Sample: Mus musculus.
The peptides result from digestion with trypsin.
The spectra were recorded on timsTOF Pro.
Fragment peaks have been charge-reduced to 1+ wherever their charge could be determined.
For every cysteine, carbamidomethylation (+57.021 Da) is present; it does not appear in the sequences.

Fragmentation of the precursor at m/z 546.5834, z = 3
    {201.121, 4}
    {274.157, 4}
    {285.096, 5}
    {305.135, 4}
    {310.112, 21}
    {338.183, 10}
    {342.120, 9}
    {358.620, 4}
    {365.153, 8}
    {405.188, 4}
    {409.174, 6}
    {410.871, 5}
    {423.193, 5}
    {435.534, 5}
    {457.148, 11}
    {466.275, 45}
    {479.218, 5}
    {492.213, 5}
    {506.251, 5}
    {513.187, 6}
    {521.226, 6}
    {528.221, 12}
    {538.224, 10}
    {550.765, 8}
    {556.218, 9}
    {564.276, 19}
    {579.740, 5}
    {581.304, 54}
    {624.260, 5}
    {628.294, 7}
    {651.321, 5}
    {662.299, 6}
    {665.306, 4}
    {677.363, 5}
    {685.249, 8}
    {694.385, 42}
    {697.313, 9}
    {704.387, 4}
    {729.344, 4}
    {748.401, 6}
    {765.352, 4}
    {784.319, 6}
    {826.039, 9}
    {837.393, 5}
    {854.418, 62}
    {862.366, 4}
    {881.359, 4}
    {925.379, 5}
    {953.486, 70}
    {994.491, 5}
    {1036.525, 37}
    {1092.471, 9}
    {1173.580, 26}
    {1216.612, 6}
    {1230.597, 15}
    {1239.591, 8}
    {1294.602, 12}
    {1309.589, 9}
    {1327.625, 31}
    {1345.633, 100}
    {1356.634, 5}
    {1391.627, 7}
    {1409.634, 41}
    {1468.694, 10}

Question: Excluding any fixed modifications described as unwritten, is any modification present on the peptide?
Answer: Yes. Reportable: oxidation on M6.

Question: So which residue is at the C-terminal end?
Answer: It is arginine (R).

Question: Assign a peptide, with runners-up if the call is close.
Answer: DIDGHM(+15.99)VCLDKYR
Chance of being right: 0.99
Other candidates: none close

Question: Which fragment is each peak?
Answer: {"201.12": "a2+", "310.11": "int(DGH)", "338.18": "y2+", "342.12": "int(GHM(+15.99))", "457.15": "int(DGHM(+15.99))", "466.28": "y3+", "538.22": "b5+", "550.77": "y8++", "564.28": "y4-NH3+", "581.30": "y4+", "677.36": "y5-NH3+", "685.25": "b6+", "694.39": "y5+", "784.32": "b7+", "837.39": "y6-NH3+", "854.42": "y6+", "953.49": "y7+", "1036.53": "y8-CH4SO+", "1173.58": "y9-CH4SO+", "1230.60": "y10-CH4SO+", "1294.60": "y10+", "1345.63": "y11-CH4SO+", "1391.63": "y11-H2O+", "1409.63": "y11+"}

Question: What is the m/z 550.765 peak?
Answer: Peak at m/z 550.765, assigned y8++: the last 8 residues (MVCLDKYR), charge 2+.

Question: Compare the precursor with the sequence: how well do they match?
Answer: The m/z calculates to 546.5852, so the error is -3.3 ppm.

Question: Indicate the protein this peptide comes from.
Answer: Phospholipid hydroperoxide glutathione peroxidase GPX4 (Gpx4, O70325), residues 48 to 60.

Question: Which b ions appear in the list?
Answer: b5, b6 and b7.